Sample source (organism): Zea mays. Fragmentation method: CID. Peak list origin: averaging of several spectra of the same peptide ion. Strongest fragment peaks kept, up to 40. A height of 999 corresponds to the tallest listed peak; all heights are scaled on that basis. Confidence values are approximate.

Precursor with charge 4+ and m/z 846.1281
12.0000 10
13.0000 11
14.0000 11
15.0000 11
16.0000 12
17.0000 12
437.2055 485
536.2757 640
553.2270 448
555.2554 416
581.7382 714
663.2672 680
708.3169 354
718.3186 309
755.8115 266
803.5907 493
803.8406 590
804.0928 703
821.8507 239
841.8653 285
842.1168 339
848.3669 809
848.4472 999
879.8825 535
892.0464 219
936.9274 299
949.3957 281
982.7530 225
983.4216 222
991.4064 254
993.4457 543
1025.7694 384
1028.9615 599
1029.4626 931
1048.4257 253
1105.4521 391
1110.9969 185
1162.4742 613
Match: VAHEVGDERPYYGGGGGGLGGAYGGGGSEYGHEGR, high, 90%
PTMs: none; Formula: C144H205N45O51; Theoretical neutral mass: 3380.4831 Da; Matched intensity: 74%; Stretches of unproven order: V1-A2, H3-E4, G6-D7, E8-R9, P10-Y12, G20-A22, G27-E29, G31-R35
Labelled peaks:
mz,ion
437.2055,b4
536.2757,b5
553.2270,y11 2+
555.2554,y5
581.7382,y12 2+
663.2672,y13 2+
708.3169,b7
718.3186,y6
755.8115,y16 2+
803.5907,y33 4+
803.8406,y17-NH3 2+
841.8653,parent-NH3 4+
842.1168,parent-NH3 4+ 13C
879.8825,b18 2+
892.0464,y28 3+
949.3957,y30 3+
983.4216,y23 2+
991.4064,y9
993.4457,b9
1028.9615,b22 2+
1029.4626,b22 2+ 13C
1048.4257,y10
1105.4521,y11
1162.4742,y12